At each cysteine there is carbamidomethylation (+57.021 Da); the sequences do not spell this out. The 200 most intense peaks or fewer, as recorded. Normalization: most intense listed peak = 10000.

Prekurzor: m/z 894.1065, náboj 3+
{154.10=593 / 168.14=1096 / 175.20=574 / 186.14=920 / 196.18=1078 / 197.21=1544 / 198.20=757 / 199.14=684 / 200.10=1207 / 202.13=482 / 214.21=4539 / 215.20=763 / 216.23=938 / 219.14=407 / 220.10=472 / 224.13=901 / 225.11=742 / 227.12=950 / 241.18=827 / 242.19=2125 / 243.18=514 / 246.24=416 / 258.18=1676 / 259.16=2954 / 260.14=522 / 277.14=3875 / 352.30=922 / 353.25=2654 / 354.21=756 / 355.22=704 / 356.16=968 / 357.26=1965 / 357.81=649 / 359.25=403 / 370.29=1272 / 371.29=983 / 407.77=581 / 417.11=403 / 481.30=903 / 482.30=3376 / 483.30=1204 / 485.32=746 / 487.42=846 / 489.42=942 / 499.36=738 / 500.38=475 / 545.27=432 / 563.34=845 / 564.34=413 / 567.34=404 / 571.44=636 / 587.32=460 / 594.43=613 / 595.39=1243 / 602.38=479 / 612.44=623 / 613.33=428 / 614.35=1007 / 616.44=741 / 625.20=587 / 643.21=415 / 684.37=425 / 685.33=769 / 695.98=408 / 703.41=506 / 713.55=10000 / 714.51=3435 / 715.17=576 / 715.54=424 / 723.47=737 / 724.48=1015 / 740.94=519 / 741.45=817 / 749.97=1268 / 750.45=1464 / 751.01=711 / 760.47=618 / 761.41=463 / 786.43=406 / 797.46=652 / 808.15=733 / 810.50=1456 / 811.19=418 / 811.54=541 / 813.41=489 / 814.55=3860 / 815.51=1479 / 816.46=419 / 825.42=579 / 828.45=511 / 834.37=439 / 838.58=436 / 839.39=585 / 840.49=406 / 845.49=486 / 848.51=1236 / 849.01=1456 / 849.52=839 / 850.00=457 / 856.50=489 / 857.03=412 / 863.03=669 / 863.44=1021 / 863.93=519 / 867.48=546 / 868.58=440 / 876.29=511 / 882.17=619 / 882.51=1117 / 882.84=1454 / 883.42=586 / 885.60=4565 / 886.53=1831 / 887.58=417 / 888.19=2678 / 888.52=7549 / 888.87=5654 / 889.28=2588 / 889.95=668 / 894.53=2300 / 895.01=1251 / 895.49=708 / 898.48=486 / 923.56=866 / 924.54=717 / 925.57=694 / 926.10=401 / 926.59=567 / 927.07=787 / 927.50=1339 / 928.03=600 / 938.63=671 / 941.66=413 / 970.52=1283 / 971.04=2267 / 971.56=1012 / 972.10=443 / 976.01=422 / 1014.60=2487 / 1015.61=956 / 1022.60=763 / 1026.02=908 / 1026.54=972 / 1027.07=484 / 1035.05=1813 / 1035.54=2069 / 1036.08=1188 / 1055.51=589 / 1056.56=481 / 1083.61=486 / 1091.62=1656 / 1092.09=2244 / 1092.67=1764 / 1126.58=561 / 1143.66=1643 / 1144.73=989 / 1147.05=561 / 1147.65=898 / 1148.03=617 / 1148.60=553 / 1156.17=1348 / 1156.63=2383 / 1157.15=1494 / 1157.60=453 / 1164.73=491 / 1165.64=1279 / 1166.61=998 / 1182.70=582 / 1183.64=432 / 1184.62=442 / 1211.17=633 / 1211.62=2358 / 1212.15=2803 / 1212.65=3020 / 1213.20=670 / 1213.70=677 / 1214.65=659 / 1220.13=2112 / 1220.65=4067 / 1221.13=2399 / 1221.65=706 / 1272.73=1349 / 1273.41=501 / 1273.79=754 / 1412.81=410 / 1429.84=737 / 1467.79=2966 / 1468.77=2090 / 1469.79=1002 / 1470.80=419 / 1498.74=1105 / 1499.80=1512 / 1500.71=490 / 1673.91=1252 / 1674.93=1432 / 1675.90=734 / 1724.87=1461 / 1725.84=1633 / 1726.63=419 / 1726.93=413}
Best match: QIQELESKPEPEEEEATPEQLAR
Assignment confidence: 99%
Mods: none; Calculated monoisotopic mass: 2679.2875 Da; Source protein: DUF5679 domain-containing protein (Nmar_1591, A9A609); Residues whose order the peaks leave open: Q1-I2, P9-E10, P11-E12
Peaks accounted for:
mz,ion
713.55,y6
888.52,precursor-H2O 3+
885.60,y8
214.21,a2
814.55,y7
714.51,y6 isotope
482.30,b4-NH3
353.25,b3-NH3
1014.60,y9
242.19,b2
1220.13,y21 2+
357.26,y6 2+
886.53,y8 isotope
1035.05,y18 2+
1091.62,y19 2+
1143.66,y10
1725.84,y15 isotope
815.51,y7 isotope
1724.87,y15
810.50,b7-H2O
1272.73,y11
1156.17,y20 2+
970.52,y17 2+
1165.64,b10-NH3
370.29,b3
749.97,y13 2+
595.39,b5-NH3
483.30,b4-NH3 isotope
1498.74,y13
724.48,b6-NH3
1166.61,b10-NH3 isotope
1144.73,y10 isotope
1015.61,y9 isotope
352.30,b3-H2O
481.30,b4-H2O
487.42,y4
741.45,b6
927.07,y16 2+
354.21,b3-NH3 isotope
616.44,y5
499.36,b4
723.47,b6-H2O
938.63,b8-H2O
863.03,y15 2+
797.46,y7-NH3
612.44,b5
594.43,b5-H2O
1182.70,b10
175.20,y1
1126.58,y10-NH3
828.45,b7
898.48,b15 2+
1183.64,b10 isotope
246.24,y2
359.25,y3

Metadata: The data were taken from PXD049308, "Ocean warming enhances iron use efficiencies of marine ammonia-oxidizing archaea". Sample organism: Nitrosopumilus maritimus SCM1. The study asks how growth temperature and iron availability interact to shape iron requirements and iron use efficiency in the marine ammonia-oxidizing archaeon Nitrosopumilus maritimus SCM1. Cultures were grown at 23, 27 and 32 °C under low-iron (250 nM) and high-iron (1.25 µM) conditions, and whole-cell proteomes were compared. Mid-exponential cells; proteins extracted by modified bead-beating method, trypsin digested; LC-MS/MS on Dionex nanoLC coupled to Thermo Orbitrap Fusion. Conditions of this sample: strain: SCM1; material: whole cells; medium: trace metal clean medium with 1 mM ammonia. Protein cleavage by trypsin. Measurements were performed with Orbitrap Fusion as the instrument. Fragments were measured at unit resolution, so match them within 0.5 m/z.